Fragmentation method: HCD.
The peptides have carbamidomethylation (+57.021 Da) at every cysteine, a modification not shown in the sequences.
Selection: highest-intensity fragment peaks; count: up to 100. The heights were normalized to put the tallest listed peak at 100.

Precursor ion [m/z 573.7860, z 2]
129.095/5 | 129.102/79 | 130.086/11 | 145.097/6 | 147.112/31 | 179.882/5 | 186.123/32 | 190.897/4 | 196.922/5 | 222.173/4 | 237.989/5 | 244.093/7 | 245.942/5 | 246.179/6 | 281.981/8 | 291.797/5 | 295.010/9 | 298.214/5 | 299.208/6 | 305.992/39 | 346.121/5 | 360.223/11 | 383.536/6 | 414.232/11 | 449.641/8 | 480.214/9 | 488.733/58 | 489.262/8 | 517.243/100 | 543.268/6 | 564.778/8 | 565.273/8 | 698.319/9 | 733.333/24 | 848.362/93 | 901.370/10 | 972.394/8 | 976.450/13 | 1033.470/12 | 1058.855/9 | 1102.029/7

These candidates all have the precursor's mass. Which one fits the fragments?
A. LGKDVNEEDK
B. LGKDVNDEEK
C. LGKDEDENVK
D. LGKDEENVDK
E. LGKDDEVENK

LGKDEDENVK, listed as C.

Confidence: 99%
Interpreted peaks: y1-H2O at 129.10, y1-NH3 at 130.09, y1 at 147.11, internal GK at 186.12, internal EN at 244.09, y2 at 246.18, b3 at 299.21, y3 at 360.22, b4 at 414.23, y8-NH3++ at 480.21, y8++ at 488.73, y4 at 489.26, y9++ at 517.24, b5 at 543.27, prec-H2O++ at 564.78, prec-NH3++ at 565.27, y6 at 733.33, y7 at 848.36, b8 at 901.37, y8 at 976.45, y9 at 1033.47